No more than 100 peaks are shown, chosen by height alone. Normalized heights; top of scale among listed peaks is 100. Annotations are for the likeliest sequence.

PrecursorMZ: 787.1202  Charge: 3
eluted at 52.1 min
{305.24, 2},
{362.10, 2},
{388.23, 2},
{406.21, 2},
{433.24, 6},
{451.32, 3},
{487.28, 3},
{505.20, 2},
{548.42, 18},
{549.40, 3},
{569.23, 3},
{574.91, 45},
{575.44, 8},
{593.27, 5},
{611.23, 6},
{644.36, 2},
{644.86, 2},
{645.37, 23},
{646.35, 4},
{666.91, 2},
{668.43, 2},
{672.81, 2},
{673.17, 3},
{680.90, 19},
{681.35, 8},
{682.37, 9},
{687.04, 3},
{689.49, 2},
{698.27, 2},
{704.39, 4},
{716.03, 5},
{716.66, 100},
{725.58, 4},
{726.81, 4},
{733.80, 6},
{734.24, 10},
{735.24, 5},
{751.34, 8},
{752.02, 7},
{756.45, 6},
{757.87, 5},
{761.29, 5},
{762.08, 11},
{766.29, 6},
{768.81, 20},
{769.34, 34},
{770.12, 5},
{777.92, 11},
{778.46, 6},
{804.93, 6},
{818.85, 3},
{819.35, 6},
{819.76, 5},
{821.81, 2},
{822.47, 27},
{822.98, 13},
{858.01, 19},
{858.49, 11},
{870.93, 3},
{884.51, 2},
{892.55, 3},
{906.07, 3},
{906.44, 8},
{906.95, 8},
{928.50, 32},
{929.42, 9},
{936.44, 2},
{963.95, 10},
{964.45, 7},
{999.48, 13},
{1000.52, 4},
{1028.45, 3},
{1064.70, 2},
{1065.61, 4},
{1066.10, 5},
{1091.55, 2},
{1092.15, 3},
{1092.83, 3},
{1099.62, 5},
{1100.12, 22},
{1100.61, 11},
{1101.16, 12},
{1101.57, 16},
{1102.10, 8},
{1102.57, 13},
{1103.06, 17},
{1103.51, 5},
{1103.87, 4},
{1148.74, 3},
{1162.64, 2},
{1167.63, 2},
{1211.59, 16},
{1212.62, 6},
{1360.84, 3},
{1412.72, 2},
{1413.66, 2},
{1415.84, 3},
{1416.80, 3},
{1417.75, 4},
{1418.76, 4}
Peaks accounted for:
m/z 451.32: y1 +K[TMTpro]
m/z 548.42: y2 +P
m/z 1148.74: y5 +K[TMTpro]PA
m/z 574.91: y5^2
m/z 1360.84: y7 +PD
m/z 680.90: y7^2
m/z 716.66: y8^2 +A
m/z 858.01: y11^2 +APD
m/z 963.95: y13^2 +PD
m/z 645.37: b4
m/z 928.50: b7 +APD
m/z 1211.59: b10 +APD
m/z 822.47: y10^2 or b11^2
m/z 906.44: b13^2 or y12-18^2
m/z 999.48: b8 or y14^2
m/z 549.40: y2 iso1
m/z 646.35: b4 iso1
m/z 929.42: b7 iso1
m/z 1212.62: b10 iso1
Suggested sequence: [TMTpro]-GAPDAPDAPDK[TMTpro]PAPK[TMTpro] [very strong, 99%]
Modifications: a TMTpro tag on the N-terminus, a TMTpro tag on K11 and a TMTpro tag on K15 | Elemental formula: C87[13C]21H174N20[15N]6O31 | Cleavages seen: 7 of 14 | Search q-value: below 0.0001 | Source protein: SGNH/GDSL hydrolase family protein (KY5_4180c, A0A291QCA3) | Stretches of unproven order: G1-A2, P3-D4, A5-D7, P9-D10, K11-A13

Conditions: Organism(s): Streptomyces formicae. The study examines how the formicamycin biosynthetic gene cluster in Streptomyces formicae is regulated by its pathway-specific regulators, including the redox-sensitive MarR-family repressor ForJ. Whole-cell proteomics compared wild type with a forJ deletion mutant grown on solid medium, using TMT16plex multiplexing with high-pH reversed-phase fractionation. Recorded for this sample: material: whole-cell biomass; medium: SFM agar; time: 5 days growth. The proteins underwent trypsin digestion. Instrument: Orbitrap Eclipse (fragmentation by CID). MS2 resolution: low (0.5 m/z tolerance).